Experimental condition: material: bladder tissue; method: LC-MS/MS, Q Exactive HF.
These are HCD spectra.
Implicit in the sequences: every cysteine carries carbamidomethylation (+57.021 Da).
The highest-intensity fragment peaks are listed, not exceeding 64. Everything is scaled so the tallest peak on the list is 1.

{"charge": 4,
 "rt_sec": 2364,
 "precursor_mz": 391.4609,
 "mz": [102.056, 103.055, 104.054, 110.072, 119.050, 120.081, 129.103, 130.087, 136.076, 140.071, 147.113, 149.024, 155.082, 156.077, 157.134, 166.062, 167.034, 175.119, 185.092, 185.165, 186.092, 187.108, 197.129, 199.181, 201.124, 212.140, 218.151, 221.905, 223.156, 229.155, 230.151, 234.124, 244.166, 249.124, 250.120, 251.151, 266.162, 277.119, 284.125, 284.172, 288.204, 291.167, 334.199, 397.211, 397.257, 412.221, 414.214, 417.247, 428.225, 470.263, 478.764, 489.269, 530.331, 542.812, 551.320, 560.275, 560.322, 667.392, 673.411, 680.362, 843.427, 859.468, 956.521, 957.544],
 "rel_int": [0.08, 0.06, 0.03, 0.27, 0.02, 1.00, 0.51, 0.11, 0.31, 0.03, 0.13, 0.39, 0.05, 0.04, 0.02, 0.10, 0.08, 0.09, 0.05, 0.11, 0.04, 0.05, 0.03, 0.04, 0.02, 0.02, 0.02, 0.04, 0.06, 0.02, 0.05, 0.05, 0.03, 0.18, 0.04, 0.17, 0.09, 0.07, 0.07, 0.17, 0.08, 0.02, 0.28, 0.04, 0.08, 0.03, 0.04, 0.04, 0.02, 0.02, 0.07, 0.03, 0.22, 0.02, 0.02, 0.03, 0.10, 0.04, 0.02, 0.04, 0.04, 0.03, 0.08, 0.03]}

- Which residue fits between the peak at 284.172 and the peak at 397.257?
  The residue mass of leucine or isoleucine (L/I) is 113.084, which matches the gap of 113.085.

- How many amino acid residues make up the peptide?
  Length: 13 residues.

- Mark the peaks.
  E immonium	102.056
H immonium	110.072
F immonium	120.081
y1-H2O	129.103
y1-NH3	130.087
Y immonium	136.076
y1	147.113
int. PG	155.082
int. TK-H2O	212.140
int. IH-CO	223.156
int. TK	230.151
a2	249.124
int. IH	251.151
y2-H2O	266.162
b2	277.119
int. PGE	284.125
y2	284.172
int. PGEL	397.211
y3	397.257
int. KPGE	412.221
int. YIH	414.214
y8++	478.764
y9++	542.812
int. PGELY	560.275
y4	560.322
y5	673.411
y7	859.468
y8	956.521

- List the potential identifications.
  FETTKPGELYIHK 0.99

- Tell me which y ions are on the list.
  y1, y2, y3, y4, y5, y7, y8 and y9.

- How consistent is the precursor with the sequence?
  Referenced to the computed m/z of 391.4608, the error is +0.3 ppm.

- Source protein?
  NAD(P) transhydrogenase, mitochondrial (NNT, Q13423), residues 354 to 366.

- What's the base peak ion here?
  The identity of the m/z 120.081 peak is F immonium: the immonium ion of phenylalanine.